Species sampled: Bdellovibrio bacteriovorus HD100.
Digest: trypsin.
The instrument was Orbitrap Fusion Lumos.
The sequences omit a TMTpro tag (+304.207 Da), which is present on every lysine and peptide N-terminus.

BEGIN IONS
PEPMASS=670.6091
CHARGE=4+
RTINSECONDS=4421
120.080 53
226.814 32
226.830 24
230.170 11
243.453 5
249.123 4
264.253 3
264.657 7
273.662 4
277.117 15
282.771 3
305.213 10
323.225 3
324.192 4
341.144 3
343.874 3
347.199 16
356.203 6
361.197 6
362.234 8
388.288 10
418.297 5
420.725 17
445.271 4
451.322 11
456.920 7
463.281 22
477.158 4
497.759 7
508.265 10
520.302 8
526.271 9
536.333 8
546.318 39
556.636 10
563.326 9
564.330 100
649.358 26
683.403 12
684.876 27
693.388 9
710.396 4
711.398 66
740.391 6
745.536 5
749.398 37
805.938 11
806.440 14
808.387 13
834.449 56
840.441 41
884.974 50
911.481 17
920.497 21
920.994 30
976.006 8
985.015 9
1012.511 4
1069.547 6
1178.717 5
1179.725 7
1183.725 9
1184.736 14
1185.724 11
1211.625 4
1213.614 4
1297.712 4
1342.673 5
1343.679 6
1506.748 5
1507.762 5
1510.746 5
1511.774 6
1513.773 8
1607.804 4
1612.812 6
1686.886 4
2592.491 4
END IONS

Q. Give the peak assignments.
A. y2 +WR = 361.197, y3 +F = 508.265, y5 +HY = 808.387, y7 +GK = 1297.712, y7^2+ = 649.358, y8^2+ +A = 684.876, y8^3+ = 456.920, y9^2+ +E = 749.398, y10^2+ +L = 805.938, y11^2+ +G = 834.449, y11^3+ = 556.636, y12^2+ +T = 884.974, y13^2+ +A = 920.497, y14^2+ +E = 985.015, b1 +G = 362.234, b2 +T = 463.281, b3 +T = 564.330, b4 +F = 711.398, b5 +E = 840.441, b6 +A = 911.481, b8 +TG = 1069.547, y9-18^2+ = 740.391, y14-18^2+ = 976.006, b2-18 = 445.271, b3-18 = 546.318, b4-18 = 693.388, a3 = 536.333, a4 = 683.403, int TF = 249.123, int FE = 277.117, Imm-F = 120.080, whole tag = 305.213, y10^2+ M+1 = 806.440, y13^2+ M+1 = 920.994

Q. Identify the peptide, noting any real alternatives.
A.
#1 GTTFEATGLEAGKHYFWR | 99%

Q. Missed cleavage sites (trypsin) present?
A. Total missed: 1 (after K13).

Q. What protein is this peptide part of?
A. Fibronectin type-III domain-containing protein (Bd3610, Q6MHD9), residues 113 to 130.